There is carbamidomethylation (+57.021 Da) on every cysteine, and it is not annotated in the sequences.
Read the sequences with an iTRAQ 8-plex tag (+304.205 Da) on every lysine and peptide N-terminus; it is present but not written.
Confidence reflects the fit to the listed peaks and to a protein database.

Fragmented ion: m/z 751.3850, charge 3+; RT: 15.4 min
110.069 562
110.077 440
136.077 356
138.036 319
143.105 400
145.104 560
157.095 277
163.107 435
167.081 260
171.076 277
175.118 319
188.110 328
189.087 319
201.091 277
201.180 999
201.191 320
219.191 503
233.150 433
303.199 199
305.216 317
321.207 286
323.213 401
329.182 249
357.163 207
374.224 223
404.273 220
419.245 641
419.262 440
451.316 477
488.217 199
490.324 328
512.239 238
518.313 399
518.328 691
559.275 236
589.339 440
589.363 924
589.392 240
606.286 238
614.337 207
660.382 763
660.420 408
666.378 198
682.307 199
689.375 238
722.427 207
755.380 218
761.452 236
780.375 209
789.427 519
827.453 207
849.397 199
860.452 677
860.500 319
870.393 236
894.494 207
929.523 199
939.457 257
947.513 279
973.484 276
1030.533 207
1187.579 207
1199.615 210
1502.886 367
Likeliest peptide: NVAAEASTSTSSSHLSANTL, fairly confident
PTMs: only the fixed ones
Elemental formula: C85[13C]7H154N27[15N]O37
Theoretical neutral mass: 2251.1235 Da
Precursor mass error: +4.3 ppm
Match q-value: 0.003
Fragment assignments: imm H at 110.069, y2 at 233.150, tag ion at 305.216, y3-H2O at 329.182, b1 at 419.262, a2 at 490.324, b2 at 518.328, y11^2+ at 559.275, b3 at 589.363, a5 at 761.452, b5 at 789.427, b7 at 947.513, b8-H2O at 1030.533

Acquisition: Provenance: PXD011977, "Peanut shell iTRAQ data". The sample was obtained from Arachis hypogaea. Sample conditions: run type: fraction series; material: shell; extract: high-pH reversed-phase peptide fraction; itraq channels: mixed treatment conditions. The protein sample was treated with trypsin for digestion. Instrument: TripleTOF 5600.